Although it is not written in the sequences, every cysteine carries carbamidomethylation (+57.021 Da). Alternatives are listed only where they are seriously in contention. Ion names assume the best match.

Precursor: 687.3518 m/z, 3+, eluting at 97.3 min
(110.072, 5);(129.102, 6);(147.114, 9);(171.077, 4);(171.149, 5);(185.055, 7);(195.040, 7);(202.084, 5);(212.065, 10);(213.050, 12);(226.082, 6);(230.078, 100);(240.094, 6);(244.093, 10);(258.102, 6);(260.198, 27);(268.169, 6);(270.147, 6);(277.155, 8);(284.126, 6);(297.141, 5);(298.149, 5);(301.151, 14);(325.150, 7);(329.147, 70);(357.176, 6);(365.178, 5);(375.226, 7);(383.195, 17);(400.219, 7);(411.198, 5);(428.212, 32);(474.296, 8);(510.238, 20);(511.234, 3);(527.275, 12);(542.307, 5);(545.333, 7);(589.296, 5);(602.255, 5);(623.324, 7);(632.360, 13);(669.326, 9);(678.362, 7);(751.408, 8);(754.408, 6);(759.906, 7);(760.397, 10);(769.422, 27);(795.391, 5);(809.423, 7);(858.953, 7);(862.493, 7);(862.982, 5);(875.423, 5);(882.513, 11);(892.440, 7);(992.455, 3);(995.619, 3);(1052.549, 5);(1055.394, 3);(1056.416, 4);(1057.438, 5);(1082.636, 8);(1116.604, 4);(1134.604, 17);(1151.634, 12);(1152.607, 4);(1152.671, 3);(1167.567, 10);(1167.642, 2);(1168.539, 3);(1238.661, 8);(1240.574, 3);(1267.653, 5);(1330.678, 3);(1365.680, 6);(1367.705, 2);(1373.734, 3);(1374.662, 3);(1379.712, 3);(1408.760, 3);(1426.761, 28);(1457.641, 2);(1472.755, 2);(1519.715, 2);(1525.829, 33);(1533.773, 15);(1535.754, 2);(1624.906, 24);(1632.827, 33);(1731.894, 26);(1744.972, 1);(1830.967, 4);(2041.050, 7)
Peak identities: none made
Proposed sequence: unassigned
Neutral mass: 2059.034 Da

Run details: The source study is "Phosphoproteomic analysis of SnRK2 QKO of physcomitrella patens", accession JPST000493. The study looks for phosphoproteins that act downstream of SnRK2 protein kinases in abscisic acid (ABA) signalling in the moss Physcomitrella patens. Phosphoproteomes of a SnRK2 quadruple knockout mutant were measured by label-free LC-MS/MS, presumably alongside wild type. Phosphopeptide analysis by LC-MS/MS on a TripleTOF 5600; identification with Mascot and label-free quantification with Skyline. Sample details: organism: Physcomitrella patens. The enzyme used for digestion was trypsin. For these measurements the instrument was TripleTOF 5600.